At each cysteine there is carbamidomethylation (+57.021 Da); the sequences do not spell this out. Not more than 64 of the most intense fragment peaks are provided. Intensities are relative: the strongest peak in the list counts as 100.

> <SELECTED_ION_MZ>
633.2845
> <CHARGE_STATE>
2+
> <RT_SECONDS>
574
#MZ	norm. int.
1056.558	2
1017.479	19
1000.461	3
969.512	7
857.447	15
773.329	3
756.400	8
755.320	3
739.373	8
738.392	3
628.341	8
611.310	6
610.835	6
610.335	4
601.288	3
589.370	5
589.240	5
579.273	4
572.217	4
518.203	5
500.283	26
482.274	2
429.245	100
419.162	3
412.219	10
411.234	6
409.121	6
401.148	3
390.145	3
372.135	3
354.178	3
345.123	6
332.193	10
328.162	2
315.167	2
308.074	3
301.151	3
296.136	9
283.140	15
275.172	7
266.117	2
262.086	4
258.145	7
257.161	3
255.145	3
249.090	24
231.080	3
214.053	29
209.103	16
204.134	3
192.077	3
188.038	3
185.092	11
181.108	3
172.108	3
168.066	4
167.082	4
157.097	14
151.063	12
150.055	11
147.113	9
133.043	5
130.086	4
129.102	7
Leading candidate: TM[Oxidation]CTQQAPGQK
Match probability: 99%
Could also be: none
Modifications: oxidation on M2
Theoretical neutral mass: 1264.5540 Da
Precursor mass error: +0.3 ppm
Cleavages seen: 9 of 10
Precursor neutral mass: 1264.554 Da
Matched peaks: 129.10 -> y1-H2O; 130.09 -> y1-NH3; 133.04 -> imm. C(cam); 147.11 -> y1; 185.09 -> b2-CH4SO; 231.08 -> b2-H2O; 249.09 -> b2; 257.16 -> y2-H2O; 258.15 -> y2-NH3; 262.09 -> int CT; 275.17 -> y2; 283.14 -> int PGQ; 308.07 -> int M[Oxidation]C; 315.17 -> y3-NH3; 328.16 -> int QQA; 332.19 -> y3; 345.12 -> b3-CH4SO; 354.18 -> int QAPG; 372.14 -> int CTQ-H2O; 390.15 -> int CTQ; 409.12 -> b3; 411.23 -> y4-H2O; 412.22 -> y4-NH3; 429.25 -> y4; 500.28 -> y5; 518.20 -> int CTQQ; 601.29 -> prec-CH4SO++; 611.31 -> y6-NH3; 628.34 -> y6; 739.37 -> y7-NH3; 756.40 -> y7; 773.33 -> b7-CH4SO; 857.45 -> y8; 1000.46 -> y9-NH3; 1017.48 -> y9

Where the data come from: The sample derives from Homo sapiens. Sample details: clinical group: histologically normal; time: adult; material: monocytes; extract: basic reversed-phase peptide fractionation; method: basic reversed-phase fractionation, LTQ Orbitrap Elite; fraction: 09. Fragmentation technique: HCD.